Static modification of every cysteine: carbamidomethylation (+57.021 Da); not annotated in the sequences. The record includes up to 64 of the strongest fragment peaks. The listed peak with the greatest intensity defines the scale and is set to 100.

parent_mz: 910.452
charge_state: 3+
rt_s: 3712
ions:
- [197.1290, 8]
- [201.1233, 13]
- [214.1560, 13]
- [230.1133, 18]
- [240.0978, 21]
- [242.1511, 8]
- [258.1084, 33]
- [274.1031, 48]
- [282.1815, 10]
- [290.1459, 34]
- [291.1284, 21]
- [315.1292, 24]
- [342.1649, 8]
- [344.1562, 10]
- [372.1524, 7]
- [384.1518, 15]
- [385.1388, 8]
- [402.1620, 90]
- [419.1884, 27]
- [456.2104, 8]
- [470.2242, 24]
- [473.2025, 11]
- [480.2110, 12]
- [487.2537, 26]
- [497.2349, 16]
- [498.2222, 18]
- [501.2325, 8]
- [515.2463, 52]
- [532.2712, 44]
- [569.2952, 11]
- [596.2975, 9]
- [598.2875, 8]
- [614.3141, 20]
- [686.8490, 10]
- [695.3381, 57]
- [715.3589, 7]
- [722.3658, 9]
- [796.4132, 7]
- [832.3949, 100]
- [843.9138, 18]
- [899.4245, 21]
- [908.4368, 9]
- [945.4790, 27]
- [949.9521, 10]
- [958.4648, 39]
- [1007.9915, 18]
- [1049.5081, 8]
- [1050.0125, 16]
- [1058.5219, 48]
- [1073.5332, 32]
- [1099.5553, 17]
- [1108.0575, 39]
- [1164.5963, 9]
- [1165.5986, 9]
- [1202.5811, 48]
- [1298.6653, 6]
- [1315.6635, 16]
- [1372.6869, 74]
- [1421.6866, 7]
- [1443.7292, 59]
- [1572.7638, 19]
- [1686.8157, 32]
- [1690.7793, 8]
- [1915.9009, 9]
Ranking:
#1 SGEQIVTVTQNEAGLEQIHYLEDR - high
Calculated monoisotopic mass: 2728.3304 Da
Intensity explained: 88%
Backbone bonds with an ion: 19 of 23
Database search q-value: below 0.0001
Matched peaks: 290.15: y(2), 419.19: y(3), 532.27: y(4), 695.34: y(5), 832.39: y(6), 945.48: y(7), 1073.53: y(8), 1202.58: y(9), 1315.66: y(10), 1372.69: y(11), 686.85: y(11)^2, 1443.73: y(12), 722.37: y(12)^2, 1572.76: y(13), 1686.82: y(14), 843.91: y(14)^2, 1915.90: y(16), 958.46: y(16)^2, 1007.99: y(17)^2, 1058.52: y(18)^2, 1108.06: y(19)^2, 1164.60: y(20)^2, 274.10: b(3), 402.16: b(4), 515.25: b(5), 614.31: b(6), 715.36: b(7), 899.42: y(15)-NH3^2, 949.95: y(16)-NH3^2, 1049.51: y(18)-H2O^2, 1050.01: y(18)-NH3^2, 384.15: b(4)-H2O, 385.14: b(4)-NH3, 497.23: b(5)-H2O, 498.22: b(5)-NH3, 596.30: b(6)-H2O, 796.41: b(8)-H2O, 487.25: a(5), 201.12: VT internal, 214.16: QI-CO internal, 230.11: TQ internal, 240.10: EQ-H2O internal, 242.15: QI internal, 258.11: EQ internal, 315.13: GEQ internal, 344.16: TQN internal, 372.15: QNE internal, 473.20: TQNE internal

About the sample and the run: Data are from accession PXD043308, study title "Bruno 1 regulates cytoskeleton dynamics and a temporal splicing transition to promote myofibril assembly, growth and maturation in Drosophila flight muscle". The origin of the sample is Drosophila melanogaster. Conditions of this sample: material: flight muscle. The digestion used trypsin. MS/MS on Q Exactive HF, fragmentation by HCD.